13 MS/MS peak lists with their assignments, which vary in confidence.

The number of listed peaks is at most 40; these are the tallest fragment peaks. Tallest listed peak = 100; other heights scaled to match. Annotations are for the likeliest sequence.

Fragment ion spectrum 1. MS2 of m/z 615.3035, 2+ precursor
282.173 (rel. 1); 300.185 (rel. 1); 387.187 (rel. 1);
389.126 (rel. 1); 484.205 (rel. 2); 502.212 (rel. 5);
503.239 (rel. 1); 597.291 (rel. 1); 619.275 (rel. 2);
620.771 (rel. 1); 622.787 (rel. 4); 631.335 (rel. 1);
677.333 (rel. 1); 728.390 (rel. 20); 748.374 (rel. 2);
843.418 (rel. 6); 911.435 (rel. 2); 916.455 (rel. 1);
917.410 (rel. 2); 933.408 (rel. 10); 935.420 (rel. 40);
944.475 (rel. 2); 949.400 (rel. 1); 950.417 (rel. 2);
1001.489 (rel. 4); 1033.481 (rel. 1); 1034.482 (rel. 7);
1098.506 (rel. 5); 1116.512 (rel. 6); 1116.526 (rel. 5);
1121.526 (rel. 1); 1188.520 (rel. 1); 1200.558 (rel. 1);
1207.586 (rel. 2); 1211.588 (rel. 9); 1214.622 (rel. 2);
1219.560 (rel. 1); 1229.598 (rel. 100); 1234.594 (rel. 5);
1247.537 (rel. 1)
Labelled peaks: no assignments
Top hit: not identified

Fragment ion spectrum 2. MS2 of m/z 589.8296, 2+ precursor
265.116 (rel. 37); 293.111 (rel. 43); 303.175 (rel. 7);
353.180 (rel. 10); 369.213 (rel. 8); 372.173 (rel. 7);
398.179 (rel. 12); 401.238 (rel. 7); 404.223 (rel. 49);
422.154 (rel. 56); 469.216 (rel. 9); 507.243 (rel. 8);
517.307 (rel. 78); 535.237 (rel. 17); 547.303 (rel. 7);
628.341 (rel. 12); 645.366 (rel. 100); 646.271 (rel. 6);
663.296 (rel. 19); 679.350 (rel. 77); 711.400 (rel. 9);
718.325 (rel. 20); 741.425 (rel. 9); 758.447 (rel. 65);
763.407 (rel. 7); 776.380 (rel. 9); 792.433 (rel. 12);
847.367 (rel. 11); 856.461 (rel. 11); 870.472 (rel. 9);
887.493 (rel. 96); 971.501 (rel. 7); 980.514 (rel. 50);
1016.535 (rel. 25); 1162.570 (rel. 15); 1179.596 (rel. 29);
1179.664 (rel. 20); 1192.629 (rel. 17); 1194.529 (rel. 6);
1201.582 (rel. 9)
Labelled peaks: no assignments
Top hit: no peptide assigned

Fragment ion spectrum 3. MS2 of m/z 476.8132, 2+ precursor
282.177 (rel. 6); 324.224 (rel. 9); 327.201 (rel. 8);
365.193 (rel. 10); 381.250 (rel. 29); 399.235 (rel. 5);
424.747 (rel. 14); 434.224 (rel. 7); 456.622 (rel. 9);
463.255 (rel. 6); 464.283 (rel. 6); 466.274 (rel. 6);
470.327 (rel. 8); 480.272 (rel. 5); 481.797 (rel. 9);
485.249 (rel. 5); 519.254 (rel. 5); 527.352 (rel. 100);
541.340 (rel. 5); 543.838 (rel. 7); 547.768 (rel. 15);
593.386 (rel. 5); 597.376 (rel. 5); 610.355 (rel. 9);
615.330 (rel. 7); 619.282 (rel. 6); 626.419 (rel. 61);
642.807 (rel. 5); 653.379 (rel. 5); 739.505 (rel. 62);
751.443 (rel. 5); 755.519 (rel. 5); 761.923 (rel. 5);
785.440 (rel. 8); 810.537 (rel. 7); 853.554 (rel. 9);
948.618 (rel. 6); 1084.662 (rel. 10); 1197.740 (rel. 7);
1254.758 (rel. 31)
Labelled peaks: b3 at 327.201, internal PVIA at 381.250, y5 at 527.352, y6 at 626.419, y7 at 739.505, y8 at 853.554
Top hit: VNIVPVIAK (confidence 80%)

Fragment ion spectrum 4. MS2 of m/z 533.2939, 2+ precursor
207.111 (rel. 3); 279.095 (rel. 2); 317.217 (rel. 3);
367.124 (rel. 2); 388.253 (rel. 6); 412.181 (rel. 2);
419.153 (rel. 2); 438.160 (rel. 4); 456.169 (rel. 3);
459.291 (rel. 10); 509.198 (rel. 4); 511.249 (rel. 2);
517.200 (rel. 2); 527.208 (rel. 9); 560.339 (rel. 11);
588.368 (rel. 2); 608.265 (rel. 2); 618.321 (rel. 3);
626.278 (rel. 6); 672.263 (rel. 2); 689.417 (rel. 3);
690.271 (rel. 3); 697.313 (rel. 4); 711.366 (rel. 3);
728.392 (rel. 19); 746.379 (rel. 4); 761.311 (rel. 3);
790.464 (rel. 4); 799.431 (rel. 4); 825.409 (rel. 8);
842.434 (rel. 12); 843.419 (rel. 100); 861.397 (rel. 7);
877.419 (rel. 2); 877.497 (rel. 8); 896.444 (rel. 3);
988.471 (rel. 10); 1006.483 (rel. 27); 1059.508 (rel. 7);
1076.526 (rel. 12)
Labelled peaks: no assignments
Top hit: not identified

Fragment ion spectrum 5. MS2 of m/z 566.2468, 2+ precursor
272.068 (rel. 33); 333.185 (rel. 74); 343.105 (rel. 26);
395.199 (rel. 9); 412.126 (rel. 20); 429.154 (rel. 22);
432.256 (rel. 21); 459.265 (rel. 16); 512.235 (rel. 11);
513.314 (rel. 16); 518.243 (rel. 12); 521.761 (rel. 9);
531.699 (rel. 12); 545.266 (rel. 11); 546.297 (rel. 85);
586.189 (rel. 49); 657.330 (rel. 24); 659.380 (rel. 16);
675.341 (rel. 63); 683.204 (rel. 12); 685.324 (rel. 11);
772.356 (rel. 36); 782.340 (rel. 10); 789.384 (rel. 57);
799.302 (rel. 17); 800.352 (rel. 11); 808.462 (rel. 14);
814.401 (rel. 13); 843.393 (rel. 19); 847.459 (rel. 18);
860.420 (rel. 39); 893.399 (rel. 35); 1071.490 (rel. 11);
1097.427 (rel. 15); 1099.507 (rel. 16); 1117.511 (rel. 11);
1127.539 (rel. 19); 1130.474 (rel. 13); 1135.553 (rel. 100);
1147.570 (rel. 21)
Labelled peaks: no assignments
Top hit: none found

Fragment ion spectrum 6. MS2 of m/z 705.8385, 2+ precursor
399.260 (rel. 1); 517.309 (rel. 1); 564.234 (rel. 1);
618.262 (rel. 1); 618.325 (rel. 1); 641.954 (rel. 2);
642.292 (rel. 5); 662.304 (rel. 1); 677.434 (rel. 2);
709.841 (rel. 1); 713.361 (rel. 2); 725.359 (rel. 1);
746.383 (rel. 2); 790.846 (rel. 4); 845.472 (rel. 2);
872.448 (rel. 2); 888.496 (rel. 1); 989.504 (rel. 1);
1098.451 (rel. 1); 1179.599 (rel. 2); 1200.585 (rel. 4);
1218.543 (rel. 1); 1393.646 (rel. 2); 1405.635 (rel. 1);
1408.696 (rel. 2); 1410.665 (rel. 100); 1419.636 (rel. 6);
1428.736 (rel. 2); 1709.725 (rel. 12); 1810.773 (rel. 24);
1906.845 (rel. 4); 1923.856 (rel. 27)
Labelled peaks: no assignments
Top hit: unidentified

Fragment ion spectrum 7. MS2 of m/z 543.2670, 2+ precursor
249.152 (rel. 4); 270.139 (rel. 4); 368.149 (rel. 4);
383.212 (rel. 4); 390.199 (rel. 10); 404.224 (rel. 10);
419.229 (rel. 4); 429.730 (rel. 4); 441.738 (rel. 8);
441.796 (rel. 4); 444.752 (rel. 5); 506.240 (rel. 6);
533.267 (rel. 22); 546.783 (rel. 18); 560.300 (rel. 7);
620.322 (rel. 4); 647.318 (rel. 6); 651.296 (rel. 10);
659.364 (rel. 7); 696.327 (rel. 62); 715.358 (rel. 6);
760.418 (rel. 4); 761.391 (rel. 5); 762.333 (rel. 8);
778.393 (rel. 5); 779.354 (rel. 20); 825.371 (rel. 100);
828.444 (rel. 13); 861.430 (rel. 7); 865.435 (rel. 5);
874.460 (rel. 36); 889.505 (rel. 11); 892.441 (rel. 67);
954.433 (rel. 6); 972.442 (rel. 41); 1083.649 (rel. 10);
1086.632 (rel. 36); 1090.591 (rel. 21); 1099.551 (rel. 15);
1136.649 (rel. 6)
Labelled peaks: b3 at 390.199, y3 at 404.224, y4 at 533.267, y5 at 696.327, y6 at 825.371, y7-H2O at 954.433, y7 at 972.442
Top hit: IFEYETQR (confidence 95%)
Mods: none
Chemical formula: C49H72N12O16
Calculated mass: 1084.5189 Da
Precursor error: +0.5 ppm
Matched intensity: 40%

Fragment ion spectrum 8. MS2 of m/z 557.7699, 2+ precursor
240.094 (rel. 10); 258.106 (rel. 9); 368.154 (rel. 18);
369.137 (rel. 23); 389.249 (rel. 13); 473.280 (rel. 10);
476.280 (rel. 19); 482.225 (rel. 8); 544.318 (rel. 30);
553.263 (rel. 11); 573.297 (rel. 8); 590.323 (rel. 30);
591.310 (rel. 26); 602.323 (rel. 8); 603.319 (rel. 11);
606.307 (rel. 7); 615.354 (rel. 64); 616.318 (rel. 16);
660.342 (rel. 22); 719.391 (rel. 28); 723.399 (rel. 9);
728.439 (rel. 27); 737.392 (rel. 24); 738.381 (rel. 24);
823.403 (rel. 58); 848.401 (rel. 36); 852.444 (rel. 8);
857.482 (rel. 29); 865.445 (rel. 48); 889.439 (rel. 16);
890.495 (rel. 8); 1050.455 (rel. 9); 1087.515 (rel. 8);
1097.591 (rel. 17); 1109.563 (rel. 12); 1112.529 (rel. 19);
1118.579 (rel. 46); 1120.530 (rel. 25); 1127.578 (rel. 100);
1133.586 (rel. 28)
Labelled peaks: no assignments
Top hit: unassigned

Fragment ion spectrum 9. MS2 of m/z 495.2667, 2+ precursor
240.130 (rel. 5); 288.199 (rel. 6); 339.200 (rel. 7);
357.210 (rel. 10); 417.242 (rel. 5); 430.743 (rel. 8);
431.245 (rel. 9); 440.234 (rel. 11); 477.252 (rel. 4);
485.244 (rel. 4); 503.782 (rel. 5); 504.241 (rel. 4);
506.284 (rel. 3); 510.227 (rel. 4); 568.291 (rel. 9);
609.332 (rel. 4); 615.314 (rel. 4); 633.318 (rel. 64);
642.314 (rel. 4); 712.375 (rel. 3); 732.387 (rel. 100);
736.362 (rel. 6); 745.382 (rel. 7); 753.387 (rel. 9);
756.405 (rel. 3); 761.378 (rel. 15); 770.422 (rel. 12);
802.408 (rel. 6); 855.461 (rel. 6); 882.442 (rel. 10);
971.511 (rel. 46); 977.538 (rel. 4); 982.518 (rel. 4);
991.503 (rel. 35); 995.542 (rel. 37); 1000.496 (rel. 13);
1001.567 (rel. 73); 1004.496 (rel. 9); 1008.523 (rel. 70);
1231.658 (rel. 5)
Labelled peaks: b2-H2O at 240.130, y2 at 288.199, b3-H2O at 339.200, b3 at 357.210, y3 at 417.242, y7 2+ at 430.743, y7 2+ M+1 at 431.245, y5-H2O at 615.314, y5 at 633.318, y6 at 732.387
Top hit: EKVESELR (confidence 85%)
Mods: none
Chemical formula: C41H72N12O16
Calculated mass: 988.5189 Da
Precursor error: -0.1 ppm
Matched intensity: 34%

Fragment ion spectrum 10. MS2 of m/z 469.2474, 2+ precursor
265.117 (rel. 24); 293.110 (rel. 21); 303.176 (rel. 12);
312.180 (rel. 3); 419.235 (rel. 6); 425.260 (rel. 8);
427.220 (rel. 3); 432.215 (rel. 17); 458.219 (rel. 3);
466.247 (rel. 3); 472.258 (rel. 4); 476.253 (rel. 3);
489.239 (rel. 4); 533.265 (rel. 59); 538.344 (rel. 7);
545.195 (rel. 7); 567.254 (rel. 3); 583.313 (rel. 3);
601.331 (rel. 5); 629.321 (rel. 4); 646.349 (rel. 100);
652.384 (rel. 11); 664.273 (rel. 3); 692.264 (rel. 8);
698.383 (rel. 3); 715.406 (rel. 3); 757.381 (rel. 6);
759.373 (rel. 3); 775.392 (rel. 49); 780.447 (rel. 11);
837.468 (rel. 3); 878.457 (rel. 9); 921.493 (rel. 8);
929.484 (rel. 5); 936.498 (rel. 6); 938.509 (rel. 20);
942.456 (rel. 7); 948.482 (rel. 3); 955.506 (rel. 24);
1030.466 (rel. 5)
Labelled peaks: no assignments
Top hit: no reliable match

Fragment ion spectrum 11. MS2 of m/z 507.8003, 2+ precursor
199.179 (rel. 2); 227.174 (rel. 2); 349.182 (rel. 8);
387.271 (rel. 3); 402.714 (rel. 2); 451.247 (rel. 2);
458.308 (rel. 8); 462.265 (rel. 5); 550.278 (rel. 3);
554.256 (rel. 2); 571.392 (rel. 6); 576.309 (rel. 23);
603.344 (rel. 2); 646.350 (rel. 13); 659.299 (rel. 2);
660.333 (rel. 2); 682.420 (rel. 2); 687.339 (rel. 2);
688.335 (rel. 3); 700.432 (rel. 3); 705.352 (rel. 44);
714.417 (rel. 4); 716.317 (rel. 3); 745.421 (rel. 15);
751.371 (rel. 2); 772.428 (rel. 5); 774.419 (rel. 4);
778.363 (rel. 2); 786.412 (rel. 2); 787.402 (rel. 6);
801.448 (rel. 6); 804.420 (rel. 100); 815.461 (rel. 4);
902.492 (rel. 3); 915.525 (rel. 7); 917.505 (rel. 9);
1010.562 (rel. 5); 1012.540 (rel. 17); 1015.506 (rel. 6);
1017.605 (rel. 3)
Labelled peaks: y7 at 646.350, y8 at 745.421, y10 at 915.525
Top hit: VGIVGNLASGK (confidence 75%)

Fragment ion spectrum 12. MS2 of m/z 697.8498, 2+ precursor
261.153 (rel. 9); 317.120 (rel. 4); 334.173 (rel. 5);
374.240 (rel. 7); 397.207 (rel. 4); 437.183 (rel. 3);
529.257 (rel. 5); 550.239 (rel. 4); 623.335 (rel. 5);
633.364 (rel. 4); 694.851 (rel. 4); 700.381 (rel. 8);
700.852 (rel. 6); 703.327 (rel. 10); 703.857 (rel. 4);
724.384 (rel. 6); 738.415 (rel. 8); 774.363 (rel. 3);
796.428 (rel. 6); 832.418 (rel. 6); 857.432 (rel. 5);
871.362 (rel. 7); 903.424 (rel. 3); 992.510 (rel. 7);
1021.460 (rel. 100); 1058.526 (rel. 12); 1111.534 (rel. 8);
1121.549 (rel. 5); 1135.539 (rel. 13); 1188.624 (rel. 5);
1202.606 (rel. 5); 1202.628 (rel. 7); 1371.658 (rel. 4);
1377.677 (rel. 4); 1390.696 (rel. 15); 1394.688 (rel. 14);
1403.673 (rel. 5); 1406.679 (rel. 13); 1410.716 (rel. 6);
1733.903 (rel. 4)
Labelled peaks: no assignments
Top hit: unidentified

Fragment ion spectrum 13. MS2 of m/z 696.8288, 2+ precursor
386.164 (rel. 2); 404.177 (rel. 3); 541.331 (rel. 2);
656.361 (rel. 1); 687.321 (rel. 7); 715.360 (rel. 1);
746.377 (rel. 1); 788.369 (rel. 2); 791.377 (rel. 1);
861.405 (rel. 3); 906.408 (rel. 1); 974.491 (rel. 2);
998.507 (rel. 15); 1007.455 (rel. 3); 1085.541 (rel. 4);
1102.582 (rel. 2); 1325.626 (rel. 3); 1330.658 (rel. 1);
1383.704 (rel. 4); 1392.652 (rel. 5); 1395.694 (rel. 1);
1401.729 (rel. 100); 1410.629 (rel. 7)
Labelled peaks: y9 at 998.507, b9 at 1007.455, precursor at 1392.652
Top hit: EHQESLDPANPR (confidence 45%)

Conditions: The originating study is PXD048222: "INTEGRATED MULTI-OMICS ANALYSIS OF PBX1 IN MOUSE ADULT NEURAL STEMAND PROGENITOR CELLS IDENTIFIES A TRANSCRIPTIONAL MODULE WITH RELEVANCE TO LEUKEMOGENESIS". The analysed material came from Mus musculus. Cleavage enzyme: trypsin. Source instrument: timsTOF Pro 2. Fragment peaks have been charge-reduced to 1+ wherever their charge could be determined.